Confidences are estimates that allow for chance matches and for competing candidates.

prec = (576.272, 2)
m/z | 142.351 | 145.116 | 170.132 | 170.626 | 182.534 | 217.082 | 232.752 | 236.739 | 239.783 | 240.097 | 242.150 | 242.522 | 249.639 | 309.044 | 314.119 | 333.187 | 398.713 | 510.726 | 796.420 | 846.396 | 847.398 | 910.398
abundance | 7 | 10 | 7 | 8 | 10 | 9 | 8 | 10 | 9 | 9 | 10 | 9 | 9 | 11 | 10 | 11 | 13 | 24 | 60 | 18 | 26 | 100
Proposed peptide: LQDSVM(ox)EASR (confidence 0.60)
Measured neutral mass: 1150.529 Da
Annotation:
| m/z | ion |
|---|---|
| 242.150 | b2 |
| 333.187 | y3 |
| 510.726 | y9-18^2 |
| 846.396 | y8-64 |
| 910.398 | y8 |

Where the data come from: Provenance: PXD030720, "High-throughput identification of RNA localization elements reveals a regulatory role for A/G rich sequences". Origin (species): Mus musculus. Experimental condition: material: RNA pull-down eluate from differentiated neuronal cell lysate; extract: desthiobiotinylated RNA affinity purification. The protein sample was treated with trypsin for digestion. Acquisition was done on Q Exactive HF. The peak lists were processed by MaxQuant, which moves fragments of known charge to their 1+ m/z.